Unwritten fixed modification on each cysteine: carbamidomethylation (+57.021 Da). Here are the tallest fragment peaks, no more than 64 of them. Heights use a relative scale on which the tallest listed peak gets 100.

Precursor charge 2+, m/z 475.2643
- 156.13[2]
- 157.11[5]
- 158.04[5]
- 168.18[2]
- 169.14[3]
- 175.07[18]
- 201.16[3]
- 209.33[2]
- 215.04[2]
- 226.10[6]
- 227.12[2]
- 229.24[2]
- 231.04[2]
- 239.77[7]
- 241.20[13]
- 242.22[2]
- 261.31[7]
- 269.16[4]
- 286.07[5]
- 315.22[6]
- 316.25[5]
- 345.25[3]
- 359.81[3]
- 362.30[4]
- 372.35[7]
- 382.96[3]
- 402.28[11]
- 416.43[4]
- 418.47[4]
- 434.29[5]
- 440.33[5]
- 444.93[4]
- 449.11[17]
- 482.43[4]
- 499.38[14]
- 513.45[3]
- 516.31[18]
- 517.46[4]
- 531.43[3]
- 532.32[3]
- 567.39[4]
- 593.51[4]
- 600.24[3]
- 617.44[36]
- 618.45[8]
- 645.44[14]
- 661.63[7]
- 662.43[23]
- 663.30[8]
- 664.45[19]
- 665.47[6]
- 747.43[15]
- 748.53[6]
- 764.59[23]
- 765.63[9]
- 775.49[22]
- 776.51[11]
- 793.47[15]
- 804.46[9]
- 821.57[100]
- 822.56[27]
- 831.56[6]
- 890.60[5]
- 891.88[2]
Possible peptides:
* RQ[+0.9840]AAAYIR (high, 99%)
Mods: deamidation on Q2; Chemical formula: C41H68N14O12; Error: -0.1 ppm; Matched intensity: 29%; Bonds covered: 6 of 7; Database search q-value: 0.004; Protein match: Large ribosomal subunit protein bL17 (rplQ, P20277); Location: 60-67; Measured neutral mass: 948.514 Da
Ion assignments:
- 156.13[2] (none)
- 157.11[5] (none)
- 158.04[5] (none)
- 168.18[2] (none)
- 169.14[3] (none)
- 175.07[18] (y1)
- 201.16[3] (none)
- 209.33[2] (none)
- 215.04[2] (none)
- 226.10[6] (none)
- 227.12[2] (none)
- 229.24[2] (none)
- 231.04[2] (none)
- 239.77[7] (none)
- 241.20[13] (none)
- 242.22[2] (none)
- 261.31[7] (none)
- 269.16[4] (b2-NH3)
- 286.07[5] (none)
- 315.22[6] (none)
- 316.25[5] (none)
- 345.25[3] (none)
- 359.81[3] (none)
- 362.30[4] (none)
- 372.35[7] (none)
- 382.96[3] (none)
- 402.28[11] (none)
- 416.43[4] (none)
- 418.47[4] (none)
- 434.29[5] (y3-NH3)
- 440.33[5] (none)
- 444.93[4] (none)
- 449.11[17] (none)
- 482.43[4] (none)
- 499.38[14] (b5)
- 513.45[3] (none)
- 516.31[18] (none)
- 517.46[4] (none)
- 531.43[3] (none)
- 532.32[3] (none)
- 567.39[4] (none)
- 593.51[4] (y5)
- 600.24[3] (none)
- 617.44[36] (none)
- 618.45[8] (none)
- 645.44[14] (b6-NH3)
- 661.63[7] (none)
- 662.43[23] (b6)
- 663.30[8] (b6 iso1)
- 664.45[19] (y6)
- 665.47[6] (y6 iso1)
- 747.43[15] (a7)
- 748.53[6] (none)
- 764.59[23] (none)
- 765.63[9] (none)
- 775.49[22] (b7)
- 776.51[11] (b7 iso1)
- 793.47[15] (y7)
- 804.46[9] (none)
- 821.57[100] (none)
- 822.56[27] (none)
- 831.56[6] (none)
- 890.60[5] (none)
- 891.88[2] (none)

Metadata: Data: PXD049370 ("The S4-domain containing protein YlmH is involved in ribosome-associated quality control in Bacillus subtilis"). Organism(s): Bacillus subtilis subsp. subtilis str. 168. The sample: strain: 168; material: cells; medium: LB; extract: anti-FLAG affinity pull-down, in-gel tryptic digest. Digest: trypsin. MS instrument: Q Exactive Plus. Low-resolution MS/MS; allow 0.5 m/z on fragment masses.